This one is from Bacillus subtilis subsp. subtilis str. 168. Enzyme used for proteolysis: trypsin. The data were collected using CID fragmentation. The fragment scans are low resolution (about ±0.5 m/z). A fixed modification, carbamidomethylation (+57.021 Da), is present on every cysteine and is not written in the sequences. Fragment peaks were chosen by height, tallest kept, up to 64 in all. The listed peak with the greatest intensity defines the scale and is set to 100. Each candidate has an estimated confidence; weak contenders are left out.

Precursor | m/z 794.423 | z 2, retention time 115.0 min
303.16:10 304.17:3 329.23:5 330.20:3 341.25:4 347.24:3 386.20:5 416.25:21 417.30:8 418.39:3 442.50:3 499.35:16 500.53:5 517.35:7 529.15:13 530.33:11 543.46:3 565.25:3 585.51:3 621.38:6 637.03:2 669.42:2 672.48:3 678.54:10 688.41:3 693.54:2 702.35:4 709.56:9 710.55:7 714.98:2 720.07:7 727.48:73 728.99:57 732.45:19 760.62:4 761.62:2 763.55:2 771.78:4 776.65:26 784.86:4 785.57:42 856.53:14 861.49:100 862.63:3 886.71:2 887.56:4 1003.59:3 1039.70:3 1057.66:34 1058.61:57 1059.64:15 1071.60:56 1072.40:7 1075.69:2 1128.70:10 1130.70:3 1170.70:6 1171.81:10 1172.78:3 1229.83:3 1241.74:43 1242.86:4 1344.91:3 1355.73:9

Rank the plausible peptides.
#1 AIRDEFEPIGLNTL: 99%

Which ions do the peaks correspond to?
347.24 (y3), 517.35 (y5), 727.48 (y7), 856.53 (y8), 1003.59 (y9), 341.25 (b3), 732.45 (b6), 861.49 (b7), 1071.60 (b9), 1128.70 (b10), 1241.74 (b11), 1355.73 (b12), 678.54 (b12²⁺), 728.99 (b13²⁺), 329.23 (y3-H2O), 499.35 (y5-H2O), 709.56 (y7-H2O), 785.57 (precursor-H2O²⁺), 500.53 (y5-H2O isotope), 862.63 (b7 isotope), 1072.40 (b9 isotope), 1242.86 (b11 isotope)

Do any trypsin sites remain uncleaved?
Uncut after R3; total 1.

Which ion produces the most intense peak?
Peak at m/z 861.49, assigned b7: the first 7 residues (AIRDEFE), charge 1+.